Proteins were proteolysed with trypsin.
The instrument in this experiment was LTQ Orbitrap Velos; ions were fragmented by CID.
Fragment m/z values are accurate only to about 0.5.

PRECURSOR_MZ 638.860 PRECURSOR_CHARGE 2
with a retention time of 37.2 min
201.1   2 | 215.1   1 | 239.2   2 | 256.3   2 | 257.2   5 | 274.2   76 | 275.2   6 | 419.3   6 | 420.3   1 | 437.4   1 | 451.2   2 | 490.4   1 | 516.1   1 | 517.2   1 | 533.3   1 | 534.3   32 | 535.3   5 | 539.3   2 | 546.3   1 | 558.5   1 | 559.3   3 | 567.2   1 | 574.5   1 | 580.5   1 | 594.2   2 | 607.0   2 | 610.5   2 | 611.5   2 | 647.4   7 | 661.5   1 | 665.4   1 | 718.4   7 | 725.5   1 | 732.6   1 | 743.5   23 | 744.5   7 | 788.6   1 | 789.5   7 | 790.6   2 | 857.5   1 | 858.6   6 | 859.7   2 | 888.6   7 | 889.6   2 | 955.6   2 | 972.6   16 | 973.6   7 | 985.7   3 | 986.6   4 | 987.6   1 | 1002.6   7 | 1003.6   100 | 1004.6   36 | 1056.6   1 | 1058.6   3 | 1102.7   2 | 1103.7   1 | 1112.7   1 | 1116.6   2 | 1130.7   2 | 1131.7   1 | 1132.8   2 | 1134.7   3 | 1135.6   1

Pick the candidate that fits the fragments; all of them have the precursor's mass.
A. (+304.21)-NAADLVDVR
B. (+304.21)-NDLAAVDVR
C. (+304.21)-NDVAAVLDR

B fits best.

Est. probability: 99%
Annotated peaks:
m/z 257.2: y2-NH3
m/z 274.2: y2
m/z 419.3: b1
m/z 420.3: b1 13C
m/z 534.3: b2
m/z 535.3: b2 13C
m/z 559.3: y5
m/z 647.4: b3
m/z 718.4: b4
m/z 743.5: y7
m/z 744.5: y7 13C
m/z 789.5: b5
m/z 790.6: b5 13C
m/z 858.6: y8
m/z 859.7: y8 13C
m/z 888.6: b6
m/z 889.6: b6 13C
m/z 985.7: b7-H2O
m/z 986.6: b7-NH3
m/z 987.6: b7-NH3 13C
m/z 1003.6: b7
m/z 1004.6: b7 13C
m/z 1102.7: b8
m/z 1103.7: b8 13C